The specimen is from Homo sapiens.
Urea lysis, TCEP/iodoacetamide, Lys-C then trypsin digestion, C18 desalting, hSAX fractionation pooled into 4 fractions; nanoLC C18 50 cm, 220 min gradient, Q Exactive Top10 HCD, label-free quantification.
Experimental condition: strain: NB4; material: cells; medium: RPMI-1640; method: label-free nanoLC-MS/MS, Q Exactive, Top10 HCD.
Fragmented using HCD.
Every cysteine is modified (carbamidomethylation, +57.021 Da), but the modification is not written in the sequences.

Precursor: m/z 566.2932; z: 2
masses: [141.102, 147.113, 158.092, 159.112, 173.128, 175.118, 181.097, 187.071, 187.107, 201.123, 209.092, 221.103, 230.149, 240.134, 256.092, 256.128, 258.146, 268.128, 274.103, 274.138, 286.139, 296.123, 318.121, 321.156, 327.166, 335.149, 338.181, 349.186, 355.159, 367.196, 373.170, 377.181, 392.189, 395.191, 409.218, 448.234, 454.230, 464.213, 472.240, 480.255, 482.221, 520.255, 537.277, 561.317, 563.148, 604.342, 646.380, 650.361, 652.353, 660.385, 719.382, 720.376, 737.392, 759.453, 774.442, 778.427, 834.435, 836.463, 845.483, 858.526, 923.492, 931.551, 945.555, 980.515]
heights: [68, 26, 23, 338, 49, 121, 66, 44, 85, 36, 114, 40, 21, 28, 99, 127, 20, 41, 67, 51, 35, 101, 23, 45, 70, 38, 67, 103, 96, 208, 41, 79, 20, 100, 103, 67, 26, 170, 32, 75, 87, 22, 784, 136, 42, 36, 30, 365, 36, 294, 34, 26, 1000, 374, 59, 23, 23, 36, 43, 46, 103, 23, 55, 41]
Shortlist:
1) [Gln->pyro-Glu]-QPSVSLGAAYR (firm)
Modifications: cyclisation to pyroglutamate on the N-terminus | Chemical formula: C50H78N14O16 | Theoretical neutral mass: 1130.5720 Da | Intensity explained: 68% | Cleavages seen: 9 of 10 | From protein: RNA-binding protein 14 (RBM14, Q96PK6) | Order not fixed by the main ion series: Q1-P2
Assignments:
y1-NH3 158.092
int. SV-CO 159.112
int. SL-CO 173.128
y1 175.118
a2 181.097
int. SV 187.107
int. SL 201.123
b2 209.092
int. SLG-H2O 240.134
int. SVS-H2O 256.128
int. SLG 258.146
a3 268.128
int. SVS 274.138
b3 296.123
y2-NH3 321.156
y2 338.181
a4 367.196
b4-H2O 377.181
y3-NH3 392.189
b4 395.191
y3 409.218
a5 454.230
b5-H2O 464.213
y4 480.255
b5 482.221
y5-NH3 520.255
y5 537.277
y6 650.361
y7-H2O 719.382
y7 737.392
y8 836.463
y9 923.492